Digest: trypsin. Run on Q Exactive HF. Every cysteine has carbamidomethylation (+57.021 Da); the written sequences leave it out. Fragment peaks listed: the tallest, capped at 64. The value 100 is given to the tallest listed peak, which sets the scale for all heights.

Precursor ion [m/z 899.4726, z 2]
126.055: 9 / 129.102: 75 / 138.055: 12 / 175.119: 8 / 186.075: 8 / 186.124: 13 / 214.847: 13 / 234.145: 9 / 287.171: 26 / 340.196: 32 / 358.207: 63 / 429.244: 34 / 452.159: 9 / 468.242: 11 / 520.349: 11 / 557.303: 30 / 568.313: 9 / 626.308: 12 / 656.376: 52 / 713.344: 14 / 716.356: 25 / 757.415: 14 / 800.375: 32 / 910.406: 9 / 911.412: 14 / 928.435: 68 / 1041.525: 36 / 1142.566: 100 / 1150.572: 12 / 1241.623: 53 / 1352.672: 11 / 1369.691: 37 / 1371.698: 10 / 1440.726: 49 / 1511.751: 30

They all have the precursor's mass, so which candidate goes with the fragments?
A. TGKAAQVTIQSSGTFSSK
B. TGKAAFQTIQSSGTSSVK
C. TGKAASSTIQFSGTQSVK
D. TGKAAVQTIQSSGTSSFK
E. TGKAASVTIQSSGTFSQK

Option A: TGKAAQVTIQSSGTFSSK.

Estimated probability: 0.99
What each peak is:
| m/z | ion |
|---|---|
| 129.102 | y1-H2O |
| 186.124 | int GK |
| 234.145 | y2 |
| 287.171 | b3 |
| 340.196 | b4-H2O |
| 358.207 | b4 |
| 429.244 | b5 |
| 468.242 | y4 |
| 557.303 | b6 |
| 626.308 | y6 |
| 656.376 | b7 |
| 713.344 | y7 |
| 757.415 | b8 |
| 800.375 | y8 |
| 911.412 | y9-NH3 |
| 928.435 | y9 |
| 1041.525 | y10 |
| 1142.566 | y11 |
| 1241.623 | y12 |
| 1352.672 | y13-NH3 |
| 1369.691 | y13 |
| 1440.726 | y14 |
| 1511.751 | y15 |